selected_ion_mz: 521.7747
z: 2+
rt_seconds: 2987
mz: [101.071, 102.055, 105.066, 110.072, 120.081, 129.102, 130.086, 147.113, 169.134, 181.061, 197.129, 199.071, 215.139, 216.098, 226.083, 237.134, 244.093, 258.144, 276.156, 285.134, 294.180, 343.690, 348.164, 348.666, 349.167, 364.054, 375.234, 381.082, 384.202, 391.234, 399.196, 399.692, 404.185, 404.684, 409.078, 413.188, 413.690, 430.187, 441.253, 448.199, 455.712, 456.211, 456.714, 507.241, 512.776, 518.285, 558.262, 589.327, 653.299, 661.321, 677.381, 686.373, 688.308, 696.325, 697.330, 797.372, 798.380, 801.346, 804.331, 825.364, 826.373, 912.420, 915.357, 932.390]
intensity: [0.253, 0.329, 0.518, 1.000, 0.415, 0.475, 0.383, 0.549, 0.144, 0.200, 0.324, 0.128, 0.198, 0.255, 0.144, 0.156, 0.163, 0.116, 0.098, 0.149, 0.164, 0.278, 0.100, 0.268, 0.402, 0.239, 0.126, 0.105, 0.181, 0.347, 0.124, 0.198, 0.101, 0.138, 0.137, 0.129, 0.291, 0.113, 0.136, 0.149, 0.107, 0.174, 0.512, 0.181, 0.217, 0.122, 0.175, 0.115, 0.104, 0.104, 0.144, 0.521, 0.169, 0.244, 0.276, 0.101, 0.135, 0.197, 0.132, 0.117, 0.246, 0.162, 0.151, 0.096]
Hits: {"QDLPALEEK": "99%"}
Formula: C45H75N11O17 | Error: +0.6 ppm | Backbone bonds with an ion: 5 of 8 | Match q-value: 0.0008 | Source protein: Heat shock 70 kDa protein 4 (Hspa4, Q61316)
Ion assignments:
* 147.11 = y1
* 686.37 = y6
* 129.10 = y1-H2O
* 130.09 = y1-NH3
* 102.06 = imm(E)
* 343.69 = y6^2
* 216.10 = a2
* 101.07 = a1
* 244.09 = b2
* 226.08 = b2-H2O
* 518.29 = y4
* 258.14 = y2-H2O
* 276.16 = y2

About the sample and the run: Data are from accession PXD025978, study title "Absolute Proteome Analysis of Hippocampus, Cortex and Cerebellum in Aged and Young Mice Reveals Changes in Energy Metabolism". Biological source: Mus musculus. Sample conditions: strain: C57BL/10J; extract: SDS lysate, MED FASP LysC and trypsin digest. Digestion of the proteins employed trypsin. Instrument: Q Exactive HF (fragmentation by HCD).